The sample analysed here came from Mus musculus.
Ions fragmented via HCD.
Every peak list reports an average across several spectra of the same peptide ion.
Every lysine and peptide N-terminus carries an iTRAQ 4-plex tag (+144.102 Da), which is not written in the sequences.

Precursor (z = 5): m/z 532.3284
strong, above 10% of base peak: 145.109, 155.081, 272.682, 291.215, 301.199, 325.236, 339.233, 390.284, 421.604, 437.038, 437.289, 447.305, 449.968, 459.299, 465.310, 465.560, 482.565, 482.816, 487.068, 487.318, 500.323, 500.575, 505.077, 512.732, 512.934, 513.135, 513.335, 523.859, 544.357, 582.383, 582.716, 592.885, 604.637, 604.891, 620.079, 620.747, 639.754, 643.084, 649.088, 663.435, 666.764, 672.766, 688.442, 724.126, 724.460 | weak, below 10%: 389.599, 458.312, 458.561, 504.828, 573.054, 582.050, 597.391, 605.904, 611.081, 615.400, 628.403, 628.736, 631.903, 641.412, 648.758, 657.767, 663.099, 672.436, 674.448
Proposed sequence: IKFPKFS[Phospho]LPKISAPGVK
Conf.: 95%
Order taken from the database: I1-F3, P4-K5, S7-L8, P9-S12
Matched peaks: 145.11 whole tag, 272.68 y4 2+, 291.22 y1, 339.23 b3 2+, 390.28 y2, 447.31 y3, 512.73 precursor-H3PO4 5+, 512.93 precursor-H3PO4 5+ 13C, 513.14 precursor-H3PO4 5+ 13C2, 513.34 precursor-H3PO4 5+ 13C3, 523.86 b5 2+, 544.36 y4, 592.89 y9 2+, 597.39 b6 2+, 615.40 y5, 631.90 b7-H3PO4 2+, 641.41 internal PKISA, 688.44 b8-H3PO4 2+